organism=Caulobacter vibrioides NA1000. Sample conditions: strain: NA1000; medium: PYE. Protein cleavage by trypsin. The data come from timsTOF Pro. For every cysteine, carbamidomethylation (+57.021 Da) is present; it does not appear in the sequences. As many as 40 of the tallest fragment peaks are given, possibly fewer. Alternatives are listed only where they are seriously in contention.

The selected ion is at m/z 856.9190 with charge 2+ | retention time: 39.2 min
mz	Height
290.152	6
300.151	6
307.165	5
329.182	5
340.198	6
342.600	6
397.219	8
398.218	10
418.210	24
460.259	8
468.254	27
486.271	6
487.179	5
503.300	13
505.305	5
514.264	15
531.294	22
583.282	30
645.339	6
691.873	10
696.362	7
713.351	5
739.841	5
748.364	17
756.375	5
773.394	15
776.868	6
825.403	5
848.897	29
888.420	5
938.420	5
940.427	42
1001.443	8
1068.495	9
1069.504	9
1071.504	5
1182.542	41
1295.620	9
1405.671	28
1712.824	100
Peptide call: AFAQLNQDEIDAGLHA [0.99]
Modified residues: none | Precursor mass error: +4.0 ppm | Cleavages seen: 11 of 15 | From protein: Conserved transmembrane protein (CCNA_02678, A0A0H3CB75) | Protein positions: 279-294 | Neutral mass: 1711.823 Da
Assigned peaks: 340.198 is y3, 397.219 is y4, 468.254 is y5, 583.282 is y6, 696.362 is y7, 825.403 is y8, 940.427 is y9, 1068.495 is y10, 1182.542 is y11, 1295.620 is y12, 290.152 is b3, 418.210 is b4, 531.294 is b5, 645.339 is b6, 773.394 is b7, 888.420 is b8, 1405.671 is y13-H2O, 514.264 is b5-NH3, 756.375 is b7-NH3, 503.300 is a5, 1712.824 is precursor, 487.179 is internal NQDE, 1069.504 is y10 isotope